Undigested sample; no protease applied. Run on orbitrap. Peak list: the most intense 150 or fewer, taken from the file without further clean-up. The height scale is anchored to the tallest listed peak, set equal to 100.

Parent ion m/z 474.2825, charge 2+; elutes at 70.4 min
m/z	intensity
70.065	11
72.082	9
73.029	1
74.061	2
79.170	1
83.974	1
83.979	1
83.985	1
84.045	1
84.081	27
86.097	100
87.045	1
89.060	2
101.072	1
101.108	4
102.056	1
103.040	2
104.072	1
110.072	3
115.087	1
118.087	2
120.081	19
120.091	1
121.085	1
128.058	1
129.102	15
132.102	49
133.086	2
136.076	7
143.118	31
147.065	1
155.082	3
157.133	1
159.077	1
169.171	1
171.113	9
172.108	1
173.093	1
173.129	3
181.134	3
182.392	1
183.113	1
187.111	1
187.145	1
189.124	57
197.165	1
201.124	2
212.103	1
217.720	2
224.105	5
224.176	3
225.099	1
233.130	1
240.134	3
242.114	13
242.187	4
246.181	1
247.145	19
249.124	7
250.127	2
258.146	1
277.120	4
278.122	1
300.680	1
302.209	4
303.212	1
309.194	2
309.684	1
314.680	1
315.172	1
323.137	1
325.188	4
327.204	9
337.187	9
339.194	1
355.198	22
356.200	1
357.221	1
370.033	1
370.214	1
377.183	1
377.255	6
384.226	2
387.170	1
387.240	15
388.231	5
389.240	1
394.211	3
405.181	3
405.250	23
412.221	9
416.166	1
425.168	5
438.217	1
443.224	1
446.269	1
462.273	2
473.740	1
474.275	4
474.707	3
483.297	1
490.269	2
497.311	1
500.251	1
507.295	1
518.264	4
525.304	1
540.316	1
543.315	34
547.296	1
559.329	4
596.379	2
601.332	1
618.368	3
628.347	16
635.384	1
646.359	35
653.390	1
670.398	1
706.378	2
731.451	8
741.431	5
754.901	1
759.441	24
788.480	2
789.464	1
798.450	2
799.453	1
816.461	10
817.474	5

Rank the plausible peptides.
PLPPPGSLGL
Match probability: 0.99

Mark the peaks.
70.065 imm P; 86.097 imm L/I; 132.102 y_1; 155.082 internal PG; 171.113 y_2-H2O; 173.129 internal SL-CO; 183.113 internal SL-H2O; 189.124 y_2; 201.124 internal SL; 224.105 internal PGS-H2O; 240.134 internal GSL-H2O; 242.114 internal PGS; 258.146 internal GSL; 302.209 y_3; 303.212 y_3 iso1; 355.198 internal PGSL; 356.200 internal PGSL iso1; 377.255 a_4; 387.240 b_4-H2O; 389.240 y_4; 405.250 b_4; 412.221 internal PGSLG; 525.304 y_6-H2O; 543.315 y_6; 559.329 b_6; 618.368 a_7; 628.347 b_7-H2O; 646.359 b_7; 731.451 a_8; 741.431 b_8-H2O; 759.441 b_8; 798.450 b_9-H2O; 799.453 b_9-H2O iso1; 816.461 b_9

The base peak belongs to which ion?
m/z 86.097 is imm L/I: the immonium ion of leucine or isoleucine.

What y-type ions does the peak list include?
y1, y2, y3, y4 and y6.

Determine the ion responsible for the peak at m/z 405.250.
Ion: b_4. m/z: 405.250. Corresponds to the first 4 residues (PLPP), charge 1+.